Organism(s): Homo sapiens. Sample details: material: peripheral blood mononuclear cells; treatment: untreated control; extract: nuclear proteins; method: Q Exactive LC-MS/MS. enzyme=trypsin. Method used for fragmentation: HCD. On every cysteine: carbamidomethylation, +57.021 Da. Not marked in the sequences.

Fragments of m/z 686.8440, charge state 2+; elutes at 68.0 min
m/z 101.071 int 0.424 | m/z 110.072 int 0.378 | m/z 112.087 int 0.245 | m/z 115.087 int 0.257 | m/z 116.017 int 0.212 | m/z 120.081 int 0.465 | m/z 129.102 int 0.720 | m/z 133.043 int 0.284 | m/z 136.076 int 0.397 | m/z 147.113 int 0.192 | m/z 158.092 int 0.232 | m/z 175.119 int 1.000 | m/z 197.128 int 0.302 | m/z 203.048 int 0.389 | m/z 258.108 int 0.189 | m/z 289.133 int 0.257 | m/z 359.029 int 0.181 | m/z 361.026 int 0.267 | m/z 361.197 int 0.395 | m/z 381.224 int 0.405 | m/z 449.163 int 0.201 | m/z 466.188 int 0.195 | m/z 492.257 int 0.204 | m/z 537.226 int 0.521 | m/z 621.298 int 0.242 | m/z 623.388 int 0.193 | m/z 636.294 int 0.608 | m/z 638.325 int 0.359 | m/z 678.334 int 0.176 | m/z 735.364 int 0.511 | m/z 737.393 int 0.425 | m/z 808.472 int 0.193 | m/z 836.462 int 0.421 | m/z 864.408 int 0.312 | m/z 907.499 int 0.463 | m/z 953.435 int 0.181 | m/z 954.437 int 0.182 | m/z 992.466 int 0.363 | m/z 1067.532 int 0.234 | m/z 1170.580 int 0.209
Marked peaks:
y1 175.119
y3 466.188
y4 537.226
y5 636.294
y6 735.364
y7 864.408
y8 992.466
b3 381.224
b5 638.325
b6 737.393
b7 836.462
b8 907.499
b9 1067.532
y1-17 158.092
y2-17 289.133
y3-17 449.163
b4-17 492.257
b5-17 621.298
a2 197.128
a7 808.472
p-17^2 678.334
int(QE) 258.108
imm Q 101.071
imm R-17 112.087
imm C(cam) 133.043
Candidates: {"[Gln->pyro-Glu]-QLRQEVVACMR": "confident, 99%"}
Molecular formula: C56H97N19O17S2
Monoisotopic mass: 1371.6751 Da
Explained intensity: 65%
Bond coverage: 8 of 10
Species: Homo sapiens
Measured neutral mass: 1371.673 Da
Stretches of unproven order: Q1-R3